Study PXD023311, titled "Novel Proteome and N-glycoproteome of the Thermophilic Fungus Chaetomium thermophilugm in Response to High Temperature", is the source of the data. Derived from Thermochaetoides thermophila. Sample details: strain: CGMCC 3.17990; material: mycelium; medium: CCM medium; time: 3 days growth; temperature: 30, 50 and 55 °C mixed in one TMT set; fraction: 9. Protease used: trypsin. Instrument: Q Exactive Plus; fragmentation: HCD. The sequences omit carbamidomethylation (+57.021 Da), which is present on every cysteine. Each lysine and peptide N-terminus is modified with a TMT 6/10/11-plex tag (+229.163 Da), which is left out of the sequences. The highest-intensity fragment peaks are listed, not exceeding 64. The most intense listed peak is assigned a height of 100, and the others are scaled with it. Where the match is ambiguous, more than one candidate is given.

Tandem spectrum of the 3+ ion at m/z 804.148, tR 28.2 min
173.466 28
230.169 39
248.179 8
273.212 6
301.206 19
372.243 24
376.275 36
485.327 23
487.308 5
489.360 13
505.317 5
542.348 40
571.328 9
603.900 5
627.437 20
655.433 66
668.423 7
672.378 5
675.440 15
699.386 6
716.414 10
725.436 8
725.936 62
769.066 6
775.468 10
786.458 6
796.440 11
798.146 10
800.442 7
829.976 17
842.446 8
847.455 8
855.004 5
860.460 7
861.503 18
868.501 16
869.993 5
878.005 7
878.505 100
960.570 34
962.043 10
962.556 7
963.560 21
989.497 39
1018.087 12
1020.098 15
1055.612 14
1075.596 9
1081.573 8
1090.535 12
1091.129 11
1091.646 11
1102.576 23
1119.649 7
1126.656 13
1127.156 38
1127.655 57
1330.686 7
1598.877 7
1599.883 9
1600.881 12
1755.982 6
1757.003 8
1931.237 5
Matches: {"AALGLPPKEDVGEWIK": "secure, 99%"}
Modified residues: only the fixed ones | Molecular formula: C104[13C]12H187N22[15N]3O29 | Calculated mass: 2409.4240 Da | Share of listed intensity explained: 62% | Backbone bonds with an ion: 13 of 15 | Protein match: Large ribosomal subunit protein bL28m (CTHT_0000620, G0RYU6) | Residues: 171-186 | Organism: Chaetomium thermophilum | Neutral mass: 2409.422 Da | Order taken from the database: P7-K8, G12-E13
Assignments:
230.17 → whole tag
273.21 → a1
301.21 → b1
372.24 → b2
376.28 → y1
485.33 → b3
487.31 → int. KE
489.36 → y2
542.35 → b4
603.90 → b8++
627.44 → a5
655.43 → b5
668.42 → b9++
675.44 → y3
699.39 → int. PKED
725.94 → b10++
775.47 → b11++
796.44 → int. PPKED
798.15 → parent-H2O+++
829.98 → y10++
861.50 → y5
868.50 → b13++
869.99 → y11-NH3++
878.51 → y11++
960.57 → y6
963.56 → y13++
1018.09 → b15++
1020.10 → y14++
1055.61 → y15++
1075.60 → y7